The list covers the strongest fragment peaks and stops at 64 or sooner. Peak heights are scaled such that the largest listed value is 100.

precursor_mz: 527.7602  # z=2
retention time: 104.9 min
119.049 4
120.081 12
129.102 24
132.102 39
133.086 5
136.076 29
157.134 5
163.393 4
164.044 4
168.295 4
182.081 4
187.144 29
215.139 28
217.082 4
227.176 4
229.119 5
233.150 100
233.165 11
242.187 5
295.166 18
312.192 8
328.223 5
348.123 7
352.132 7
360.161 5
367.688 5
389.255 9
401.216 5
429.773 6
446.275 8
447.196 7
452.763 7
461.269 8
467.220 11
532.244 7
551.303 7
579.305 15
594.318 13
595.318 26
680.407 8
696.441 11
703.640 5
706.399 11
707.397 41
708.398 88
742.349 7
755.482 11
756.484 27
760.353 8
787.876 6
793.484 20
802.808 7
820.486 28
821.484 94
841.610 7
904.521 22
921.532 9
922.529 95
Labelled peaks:
y1	132.102
y2	295.166
y5	594.318
y6	707.397
b3	348.123
b5	532.244
b7	760.353
b7-H2O	742.349
imm. Y	136.076
Likeliest peptide: EM[Oxidation]ALALDYL (prob. 80%); anything else (prob. 20%)

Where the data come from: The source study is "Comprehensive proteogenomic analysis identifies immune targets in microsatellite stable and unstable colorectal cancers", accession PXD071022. Organism(s): Homo sapiens. Sample details: material: primary tumor tissue (colon); clinical group: colorectal adenocarcinoma; extract: HLA class I peptides (W6/32 immunoprecipitation). Data were acquired on peptides that had not been treated with a protease. Measured on Orbitrap Ascend.